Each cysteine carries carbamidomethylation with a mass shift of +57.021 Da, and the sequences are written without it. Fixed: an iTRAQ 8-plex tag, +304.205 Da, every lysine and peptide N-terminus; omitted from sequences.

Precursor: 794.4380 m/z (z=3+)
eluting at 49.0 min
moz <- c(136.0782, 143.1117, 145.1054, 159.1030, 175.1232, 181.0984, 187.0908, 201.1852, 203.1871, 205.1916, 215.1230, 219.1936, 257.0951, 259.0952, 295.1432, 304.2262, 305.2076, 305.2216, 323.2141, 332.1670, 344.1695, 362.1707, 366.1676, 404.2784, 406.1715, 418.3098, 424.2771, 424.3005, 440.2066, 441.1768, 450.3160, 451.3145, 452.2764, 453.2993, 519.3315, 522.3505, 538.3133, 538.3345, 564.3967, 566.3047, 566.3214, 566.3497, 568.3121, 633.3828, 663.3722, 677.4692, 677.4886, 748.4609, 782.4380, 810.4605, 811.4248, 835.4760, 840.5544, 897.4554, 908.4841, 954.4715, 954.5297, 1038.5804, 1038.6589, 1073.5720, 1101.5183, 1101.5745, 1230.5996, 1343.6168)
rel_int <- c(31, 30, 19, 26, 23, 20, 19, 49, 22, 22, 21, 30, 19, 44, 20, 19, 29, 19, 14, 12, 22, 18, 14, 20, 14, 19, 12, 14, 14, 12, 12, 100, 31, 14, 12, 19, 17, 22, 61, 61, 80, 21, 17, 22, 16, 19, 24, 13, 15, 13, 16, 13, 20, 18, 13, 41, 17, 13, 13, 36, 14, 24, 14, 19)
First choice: FNPFSGFQNPTYILK
ID confidence: 0.99
Chemical formula: C100[13C]14H169N25[15N]2O28
Theoretical neutral mass: 2380.3041 Da
Observed mass: 2380.292 Da
Assigned peaks: y1 451.3145, y2 564.3967, y3 677.4886, y4 840.5544, y6 1038.6589, y13²⁺ 908.4841, b1 452.2764, b2 566.3214, b3 663.3722, b4 810.4605, b7 1101.5745, a2 538.3345, a7 1073.5720, internal-PTY 362.1707, imm(Y) 136.0782

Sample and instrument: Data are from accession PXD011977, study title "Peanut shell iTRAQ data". Sample source (organism): Arachis hypogaea. Sample details: run type: fraction series; material: shell; extract: high-pH reversed-phase peptide fraction; itraq channels: mixed treatment conditions. Protease used: trypsin. Recorded on TripleTOF 5600.